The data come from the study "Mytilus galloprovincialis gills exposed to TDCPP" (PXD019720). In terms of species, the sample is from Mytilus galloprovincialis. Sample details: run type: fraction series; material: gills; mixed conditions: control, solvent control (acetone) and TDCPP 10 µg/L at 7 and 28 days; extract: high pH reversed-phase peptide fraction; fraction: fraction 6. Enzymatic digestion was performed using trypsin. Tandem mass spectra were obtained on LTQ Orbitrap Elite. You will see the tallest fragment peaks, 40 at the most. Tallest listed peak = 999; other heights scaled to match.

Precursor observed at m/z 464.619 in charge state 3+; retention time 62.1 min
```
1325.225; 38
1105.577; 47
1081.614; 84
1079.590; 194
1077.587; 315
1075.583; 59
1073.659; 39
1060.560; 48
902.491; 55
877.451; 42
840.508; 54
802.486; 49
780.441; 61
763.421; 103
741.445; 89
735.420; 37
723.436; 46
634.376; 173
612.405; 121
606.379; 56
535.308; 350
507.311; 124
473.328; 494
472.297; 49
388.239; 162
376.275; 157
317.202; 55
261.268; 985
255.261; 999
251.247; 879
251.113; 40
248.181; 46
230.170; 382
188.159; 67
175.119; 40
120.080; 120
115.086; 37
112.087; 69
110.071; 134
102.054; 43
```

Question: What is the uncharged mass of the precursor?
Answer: The calculation (m/z − 1.00728) × 3 returns 1390.835 Da.

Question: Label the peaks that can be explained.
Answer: 376.275 is y1+ +K[TMT6plex]; 473.328 is y2+ +P; 388.239 is b2+ +[TMT6plex]-GT; 535.308 is b3+ +F; 634.376 is b4+ +V; 763.421 is b5+ +E; 612.405 is y3-NH3+; 741.445 is y4-NH3+; 840.508 is y5-NH3+; 902.491 is b6-NH3+; 507.311 is a3+; 606.379 is a4+; 735.420 is a5+; 102.054 is Imm-E; 112.087 is Imm-R-NH3; 120.080 is Imm-F; 230.170 is whole tag

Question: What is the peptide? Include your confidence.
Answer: [TMT6plex]-GTFVERPK[TMT6plex]
P(correct): 99%

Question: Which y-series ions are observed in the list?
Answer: y1 and y2.

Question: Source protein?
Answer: U1 small nuclear ribonucleoprotein A (MGAL_10B086319, A0A8B6CJM7), residues 96 to 103.

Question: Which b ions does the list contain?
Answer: b2, b3, b4 and b5.